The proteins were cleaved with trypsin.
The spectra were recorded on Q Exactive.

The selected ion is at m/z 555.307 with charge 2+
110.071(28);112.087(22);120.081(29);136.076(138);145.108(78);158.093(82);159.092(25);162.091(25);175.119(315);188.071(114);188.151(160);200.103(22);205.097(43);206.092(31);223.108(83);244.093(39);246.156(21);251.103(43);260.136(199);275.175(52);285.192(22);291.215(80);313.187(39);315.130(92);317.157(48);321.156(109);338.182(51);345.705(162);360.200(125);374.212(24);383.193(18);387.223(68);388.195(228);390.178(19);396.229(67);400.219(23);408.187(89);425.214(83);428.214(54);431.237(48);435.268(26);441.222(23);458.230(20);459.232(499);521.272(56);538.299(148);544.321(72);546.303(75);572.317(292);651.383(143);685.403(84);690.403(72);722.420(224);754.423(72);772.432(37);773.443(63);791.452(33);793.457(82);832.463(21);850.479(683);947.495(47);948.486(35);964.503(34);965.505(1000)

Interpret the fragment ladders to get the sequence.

Converting the precursor at m/z 555.307 (2+) to neutral mass gives 1108.599 Da.

y ions, from the C-terminus, starting at water plus a proton (19.018):
y1 175.119: +156.101 = R
y2 338.182: +163.063 = Y
y3 425.214: +87.032 = S
y4 538.299: +113.085 = L/I
y5 651.383: +113.084 = L/I
y6 722.420: +71.037 = A
y7 793.457: +71.037 = A
y8 850.479: +57.022 = G
Delta (MH+ - last y): 259.13 = D with the terminal +144.10

For the b series, read from the N-terminus and start from a proton (1.007):
b1 260.136: +259.129 = D with the terminal +144.10
b2 317.157: +57.021 = G
b3 388.195: +71.038 = A
b4 459.232: +71.037 = A
b5 572.317: +113.085 = L/I
b6 685.403: +113.086 = L/I
b7 772.432: +87.029 = S
Subtract the last b ion from the whole peptide (MH+, less water): 319.16 = possibly R + Y

The match is the peptide (+144.10)-DGAAILSYR. Its calculated mass is 1108.600 Da. The steps do not tell L from I, so the letters chosen there are not shown by the ladders.

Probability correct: 99%
Fragment assignments:
- 175.12: y1
- 338.18: y2
- 425.21: y3
- 538.30: y4
- 651.38: y5
- 722.42: y6
- 793.46: y7
- 850.48: y8
- 260.14: b1
- 317.16: b2
- 388.20: b3
- 459.23: b4
- 572.32: b5
- 685.40: b6
- 772.43: b7
- 158.09: y1-NH3
- 321.16: y2-NH3
- 408.19: y3-NH3
- 521.27: y4-NH3
- 832.46: y8-H2O
- 441.22: b4-H2O
- 754.42: b7-H2O
- 360.20: a3
- 431.24: a4
- 544.32: a5
- 546.30: precursor-H2O^2+
- 200.10: internal GAA
- 223.11: internal SY-CO
- 251.10: internal SY
- 313.19: internal GAAI
- 112.09: immonium R-NH3
- 136.08: immonium Y
- 145.11: intact tag